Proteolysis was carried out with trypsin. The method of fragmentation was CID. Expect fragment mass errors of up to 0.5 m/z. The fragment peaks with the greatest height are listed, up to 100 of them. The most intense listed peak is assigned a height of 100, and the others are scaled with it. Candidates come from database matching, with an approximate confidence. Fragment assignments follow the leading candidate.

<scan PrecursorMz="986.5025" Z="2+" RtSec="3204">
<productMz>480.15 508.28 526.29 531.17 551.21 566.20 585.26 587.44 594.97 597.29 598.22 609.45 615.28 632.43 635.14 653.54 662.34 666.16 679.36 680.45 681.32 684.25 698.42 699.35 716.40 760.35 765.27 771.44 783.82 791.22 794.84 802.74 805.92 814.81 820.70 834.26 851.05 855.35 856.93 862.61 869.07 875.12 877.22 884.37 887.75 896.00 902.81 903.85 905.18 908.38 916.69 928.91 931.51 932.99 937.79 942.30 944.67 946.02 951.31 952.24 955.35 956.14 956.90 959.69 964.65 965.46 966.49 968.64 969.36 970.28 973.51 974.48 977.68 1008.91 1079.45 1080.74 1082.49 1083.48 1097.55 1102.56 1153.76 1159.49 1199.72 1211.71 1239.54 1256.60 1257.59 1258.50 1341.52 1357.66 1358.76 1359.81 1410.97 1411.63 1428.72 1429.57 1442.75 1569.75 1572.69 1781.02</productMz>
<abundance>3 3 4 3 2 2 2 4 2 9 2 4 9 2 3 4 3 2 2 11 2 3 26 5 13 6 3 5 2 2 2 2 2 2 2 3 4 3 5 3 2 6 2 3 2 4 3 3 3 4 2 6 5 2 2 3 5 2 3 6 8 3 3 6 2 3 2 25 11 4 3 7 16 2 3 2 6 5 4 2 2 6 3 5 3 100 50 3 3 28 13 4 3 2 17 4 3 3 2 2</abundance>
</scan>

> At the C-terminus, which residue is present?
Residue: arginine (R).

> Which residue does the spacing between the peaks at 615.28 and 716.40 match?
The spacing comes out at 101.12. That corresponds to threonine (T), residue mass 101.05.

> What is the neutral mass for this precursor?
1970.990 Da, found by subtracting 1.00728 from the m/z and multiplying the difference by 2.

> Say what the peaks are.
632.43 (y5), 760.35 (y6), 974.48 (y8), 1102.56 (y9), 1159.49 (y10), 1256.60 (y11), 1357.66 (y12), 679.36 (y12++), 1428.72 (y13), 615.28 (b6), 716.40 (b7), 1097.55 (b11), 1569.75 (b15), 1239.54 (y11-NH3), 1411.63 (y13-NH3), 526.29 (b5-H2O), 597.29 (b6-H2O), 698.42 (b7-H2O), 977.68 (p-H2O++), 598.22 (b6-H2O iso1), 1257.59 (y11 iso1), 1358.76 (y12 iso1), 1429.57 (y13 iso1)

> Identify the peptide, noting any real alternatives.
ELTSLATPGQVDQTQLDR
Match probability: 99%

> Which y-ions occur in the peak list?
y5, y6, y8, y9, y10, y11, y12 and y13.